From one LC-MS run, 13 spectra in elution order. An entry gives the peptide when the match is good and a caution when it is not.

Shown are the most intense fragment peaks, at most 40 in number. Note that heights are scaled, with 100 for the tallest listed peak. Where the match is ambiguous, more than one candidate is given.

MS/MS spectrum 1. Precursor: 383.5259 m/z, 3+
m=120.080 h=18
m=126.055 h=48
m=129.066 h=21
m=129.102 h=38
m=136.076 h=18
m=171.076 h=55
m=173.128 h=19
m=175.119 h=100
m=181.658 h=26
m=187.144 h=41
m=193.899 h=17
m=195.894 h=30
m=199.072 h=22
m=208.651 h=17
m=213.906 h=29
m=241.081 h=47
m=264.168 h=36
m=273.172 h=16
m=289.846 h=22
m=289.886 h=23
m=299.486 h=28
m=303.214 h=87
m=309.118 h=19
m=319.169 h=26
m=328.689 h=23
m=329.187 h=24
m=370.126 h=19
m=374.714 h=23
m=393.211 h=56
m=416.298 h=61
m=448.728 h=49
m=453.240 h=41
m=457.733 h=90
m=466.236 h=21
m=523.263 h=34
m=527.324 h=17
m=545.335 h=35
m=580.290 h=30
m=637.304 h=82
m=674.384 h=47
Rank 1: ESQEEEIKR at M+1
Certainty: 0.99
Explained intensity: 43%
Peak assignments: {"175.119": "y1", "457.733": "y7-17^2", "303.214": "y2", "416.298": "y3", "393.211": "y6-18^2", "674.384": "y5", "264.168": "y4-18^2", "545.335": "y4", "329.187": "y5-17^2", "328.689": "y5-18^2", "199.072": "b2-18", "527.324": "y4-18", "208.651": "y3^2", "273.172": "y4^2"}

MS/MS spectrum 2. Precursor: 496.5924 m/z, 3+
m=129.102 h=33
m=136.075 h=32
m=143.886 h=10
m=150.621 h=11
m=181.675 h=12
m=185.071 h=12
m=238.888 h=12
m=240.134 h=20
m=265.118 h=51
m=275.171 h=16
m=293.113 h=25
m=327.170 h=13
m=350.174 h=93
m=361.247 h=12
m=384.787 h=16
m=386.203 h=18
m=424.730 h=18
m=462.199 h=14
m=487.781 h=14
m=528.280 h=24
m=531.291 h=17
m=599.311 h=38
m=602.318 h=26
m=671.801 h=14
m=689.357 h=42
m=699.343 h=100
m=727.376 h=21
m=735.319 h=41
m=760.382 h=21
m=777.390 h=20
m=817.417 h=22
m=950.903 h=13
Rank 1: AKDAAAAAGASAQQAGK at M+1
Certainty: 0.99
Explained intensity: 35%
Peak assignments: {"689.357": "y7", "599.311": "b7", "129.102": "y1-18", "602.318": "y6", "528.280": "b6", "817.417": "y9", "727.376": "b9", "760.382": "y8", "386.203": "b4", "531.291": "y5", "275.171": "y3", "327.170": "b8-17^2"}

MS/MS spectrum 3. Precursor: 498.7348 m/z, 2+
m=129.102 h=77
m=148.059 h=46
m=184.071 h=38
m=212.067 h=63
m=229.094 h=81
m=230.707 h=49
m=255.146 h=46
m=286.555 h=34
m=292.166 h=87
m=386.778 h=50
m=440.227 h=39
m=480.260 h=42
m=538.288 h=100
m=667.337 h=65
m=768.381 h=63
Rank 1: NNTEYKVE
Certainty: 0.99
Mass error: -0.9 ppm
Explained intensity: 57%
Cleavage: one end was not made by the enzyme
Peak assignments: {"538.288": "y4", "292.166": "internal YK", "229.094": "b2", "667.337": "y5", "212.067": "b2-17", "768.381": "y6", "148.059": "y1"}

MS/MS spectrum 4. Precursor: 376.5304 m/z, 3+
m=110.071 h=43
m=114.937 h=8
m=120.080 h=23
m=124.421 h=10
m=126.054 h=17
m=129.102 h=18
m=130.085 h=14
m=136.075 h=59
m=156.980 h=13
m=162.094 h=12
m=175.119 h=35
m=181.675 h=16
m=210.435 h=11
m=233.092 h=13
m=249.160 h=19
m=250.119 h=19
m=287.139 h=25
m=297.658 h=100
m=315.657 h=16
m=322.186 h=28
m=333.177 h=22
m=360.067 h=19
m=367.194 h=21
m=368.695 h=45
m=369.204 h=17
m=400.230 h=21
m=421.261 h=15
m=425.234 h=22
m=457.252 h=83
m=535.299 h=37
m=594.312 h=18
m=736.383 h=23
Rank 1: NYLAAHGGPAR at M+1
Certainty: 0.99
Explained intensity: 58%
Peak assignments: {"297.658": "y6^2", "457.252": "y5", "136.075": "imm Y", "368.695": "y8^2", "110.071": "imm H", "175.119": "y1", "736.383": "y8", "333.177": "y7^2", "425.234": "y9^2", "400.230": "y4", "250.119": "a2", "594.312": "y6"}

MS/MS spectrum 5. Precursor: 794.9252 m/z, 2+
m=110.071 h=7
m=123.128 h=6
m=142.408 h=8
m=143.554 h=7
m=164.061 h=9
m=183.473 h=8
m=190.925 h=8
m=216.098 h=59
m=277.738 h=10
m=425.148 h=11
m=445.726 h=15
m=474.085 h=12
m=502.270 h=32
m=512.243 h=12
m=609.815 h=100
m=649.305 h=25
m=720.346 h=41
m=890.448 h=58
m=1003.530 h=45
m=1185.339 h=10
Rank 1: LEKSQLGLAHSYSR
Certainty: 0.90
Mass error: -0.7 ppm
Explained intensity: 82%
Cleavage: one end was not made by the enzyme
Peak assignments: {"609.815": "y11^2", "216.098": "internal SQ", "890.448": "y8", "1003.530": "y9", "720.346": "y6", "502.270": "y9^2", "649.305": "y5", "445.726": "y8^2", "512.243": "y4", "110.071": "imm H"}

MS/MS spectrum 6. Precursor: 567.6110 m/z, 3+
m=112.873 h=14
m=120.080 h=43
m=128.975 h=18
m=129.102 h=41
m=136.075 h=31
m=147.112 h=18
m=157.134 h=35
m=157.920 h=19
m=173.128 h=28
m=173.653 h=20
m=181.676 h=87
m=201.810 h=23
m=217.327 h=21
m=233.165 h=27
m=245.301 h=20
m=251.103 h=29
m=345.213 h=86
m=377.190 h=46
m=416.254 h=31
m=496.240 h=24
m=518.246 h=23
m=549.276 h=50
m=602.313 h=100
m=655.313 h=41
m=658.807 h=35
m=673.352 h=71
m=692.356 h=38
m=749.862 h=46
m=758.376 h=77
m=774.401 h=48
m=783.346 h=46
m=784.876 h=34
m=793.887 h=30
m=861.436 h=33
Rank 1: FKDYTPSSTADAAPTK at M+1
Certainty: 0.99
Explained intensity: 41%
Peak assignments: {"602.313": "y6", "345.213": "y3", "673.352": "y7", "774.401": "y8", "120.080": "imm F", "129.102": "y1-18", "655.313": "b5", "861.436": "y9", "136.075": "imm Y", "416.254": "y4", "147.112": "y1"}

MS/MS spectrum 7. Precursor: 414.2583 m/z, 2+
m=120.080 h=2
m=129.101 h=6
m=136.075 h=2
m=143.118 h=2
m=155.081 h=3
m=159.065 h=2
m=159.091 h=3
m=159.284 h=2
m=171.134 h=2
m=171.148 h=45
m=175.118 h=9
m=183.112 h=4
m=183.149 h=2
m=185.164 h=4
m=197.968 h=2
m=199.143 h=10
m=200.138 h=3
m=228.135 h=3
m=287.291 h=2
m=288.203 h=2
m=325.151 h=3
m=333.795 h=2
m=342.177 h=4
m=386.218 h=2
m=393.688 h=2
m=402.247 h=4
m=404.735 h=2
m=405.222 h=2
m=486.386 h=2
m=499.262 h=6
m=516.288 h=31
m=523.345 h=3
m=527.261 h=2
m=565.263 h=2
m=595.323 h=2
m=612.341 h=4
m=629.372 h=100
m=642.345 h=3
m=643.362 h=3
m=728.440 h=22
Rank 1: VVINNLR
Certainty: 0.99
Mass error: -0.5 ppm
Explained intensity: 79%
Cleavage: one end was not made by the enzyme
Peak assignments: {"629.372": "y5", "171.148": "a2", "516.288": "y4", "728.440": "y6", "199.143": "b2", "175.118": "y1", "499.262": "y4-17", "342.177": "internal INN", "612.341": "y5-17", "402.247": "y3", "200.138": "internal IN-28", "228.135": "internal IN", "288.203": "y2"}

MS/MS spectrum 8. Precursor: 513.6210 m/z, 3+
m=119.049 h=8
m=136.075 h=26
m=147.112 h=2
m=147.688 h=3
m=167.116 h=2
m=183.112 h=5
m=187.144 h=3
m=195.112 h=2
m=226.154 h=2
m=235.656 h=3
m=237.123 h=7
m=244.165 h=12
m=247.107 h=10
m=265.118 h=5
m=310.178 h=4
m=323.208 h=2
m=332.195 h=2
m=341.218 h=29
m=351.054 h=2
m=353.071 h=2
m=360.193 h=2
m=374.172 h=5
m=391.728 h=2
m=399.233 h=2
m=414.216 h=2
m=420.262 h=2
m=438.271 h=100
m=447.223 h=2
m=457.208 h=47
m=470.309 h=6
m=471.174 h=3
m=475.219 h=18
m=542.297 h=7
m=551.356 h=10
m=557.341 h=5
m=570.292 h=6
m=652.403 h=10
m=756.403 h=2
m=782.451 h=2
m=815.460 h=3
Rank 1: IYHLQTPQSPVVR at M+1
Certainty: 0.50
Peak assignments: {"136.075": "imm Y", "470.309": "y4", "557.341": "y5", "235.656": "y4^2", "414.216": "b3", "756.403": "b6", "782.451": "y7", "391.728": "y7^2"}

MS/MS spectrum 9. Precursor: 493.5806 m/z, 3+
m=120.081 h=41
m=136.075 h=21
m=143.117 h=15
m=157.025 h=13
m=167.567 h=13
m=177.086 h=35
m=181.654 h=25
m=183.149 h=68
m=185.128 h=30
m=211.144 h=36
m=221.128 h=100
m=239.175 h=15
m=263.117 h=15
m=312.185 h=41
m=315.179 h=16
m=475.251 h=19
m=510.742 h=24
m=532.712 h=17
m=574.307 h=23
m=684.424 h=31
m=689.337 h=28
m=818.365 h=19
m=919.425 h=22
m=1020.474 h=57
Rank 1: TFPLTTEDYVHR
Certainty: 0.90
Mass error: -0.1 ppm
Explained intensity: 61%
Cleavage: one end was not made by the enzyme
Peak assignments: {"221.128": "a2", "183.149": "internal PL-28", "1020.474": "y8", "120.081": "imm F", "211.144": "internal PL", "689.337": "y5", "510.742": "y8^2", "574.307": "y4", "919.425": "y7", "136.075": "imm Y", "818.365": "y6"}

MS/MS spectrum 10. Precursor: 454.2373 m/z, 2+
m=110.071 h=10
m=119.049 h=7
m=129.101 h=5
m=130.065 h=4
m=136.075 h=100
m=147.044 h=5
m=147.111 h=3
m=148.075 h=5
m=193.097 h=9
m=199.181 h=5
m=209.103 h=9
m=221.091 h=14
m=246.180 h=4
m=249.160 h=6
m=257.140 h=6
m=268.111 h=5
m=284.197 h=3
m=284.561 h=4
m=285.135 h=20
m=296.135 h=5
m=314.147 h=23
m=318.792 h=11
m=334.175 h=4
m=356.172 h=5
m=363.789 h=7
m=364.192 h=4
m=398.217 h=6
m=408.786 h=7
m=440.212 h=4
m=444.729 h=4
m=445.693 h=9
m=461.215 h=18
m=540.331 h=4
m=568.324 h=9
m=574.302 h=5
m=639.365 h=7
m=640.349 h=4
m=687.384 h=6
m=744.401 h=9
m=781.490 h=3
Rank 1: YGLIFHAS
Certainty: 0.99
Mass error: +0.1 ppm
Explained intensity: 67%
Cleavage: one end was not made by the enzyme
Peak assignments: {"136.075": "imm Y", "314.147": "y3", "285.135": "internal FH", "461.215": "y4", "221.091": "b2", "110.071": "imm H", "193.097": "a2", "209.103": "internal HA", "744.401": "y7", "398.217": "internal IFH", "687.384": "y6", "257.140": "internal FH-28", "574.302": "y5", "356.172": "internal FHA", "296.135": "y3-18", "334.175": "b3", "284.197": "internal GLI"}

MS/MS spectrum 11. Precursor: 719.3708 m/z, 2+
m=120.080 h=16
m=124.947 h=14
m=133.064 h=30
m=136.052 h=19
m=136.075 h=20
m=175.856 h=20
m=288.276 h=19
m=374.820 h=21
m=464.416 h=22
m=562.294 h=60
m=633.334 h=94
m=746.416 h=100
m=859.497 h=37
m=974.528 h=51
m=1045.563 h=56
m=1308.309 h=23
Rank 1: FSSAADILAGTSAAR
Certainty: 0.90
Mass error: +0.8 ppm
Explained intensity: 69%
Peak assignments: {"746.416": "y8", "633.334": "y7", "562.294": "y6", "1045.563": "y11", "974.528": "y10", "859.497": "y9", "120.080": "imm F"}

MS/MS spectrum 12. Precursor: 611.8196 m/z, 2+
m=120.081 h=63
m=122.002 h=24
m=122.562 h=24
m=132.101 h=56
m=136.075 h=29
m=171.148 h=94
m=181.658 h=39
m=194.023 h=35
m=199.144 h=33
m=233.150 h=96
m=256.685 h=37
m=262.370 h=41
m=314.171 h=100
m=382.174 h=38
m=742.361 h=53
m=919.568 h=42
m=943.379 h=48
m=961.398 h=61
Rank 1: VVDVGGGTGFTTL
Certainty: 0.90
Mass error: +0.4 ppm
Explained intensity: 48%
Cleavage: one end was not made by the enzyme
Peak assignments: {"314.171": "b3", "233.150": "y2", "171.148": "a2", "120.081": "imm F", "132.101": "y1", "199.144": "b2"}

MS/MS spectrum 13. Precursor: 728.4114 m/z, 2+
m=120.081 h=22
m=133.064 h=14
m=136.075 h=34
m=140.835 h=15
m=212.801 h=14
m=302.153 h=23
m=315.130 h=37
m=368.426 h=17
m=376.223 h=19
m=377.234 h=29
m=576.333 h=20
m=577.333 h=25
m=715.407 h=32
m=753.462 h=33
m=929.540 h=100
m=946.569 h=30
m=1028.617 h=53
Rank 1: AENLVTIQDAILR
Certainty: 0.90
Mass error: -0.7 ppm
Explained intensity: 43%
Peak assignments: {"929.540": "y8", "1028.617": "y9", "315.130": "b3", "715.407": "y6"}

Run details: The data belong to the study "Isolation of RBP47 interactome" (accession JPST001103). Organism(s): Arabidopsis thaliana. The sample: material: leaf; extract: anti-GFP immunoprecipitate, on-bead tryptic digest. Cleavage enzyme: trypsin. Instrument used: LTQ Orbitrap.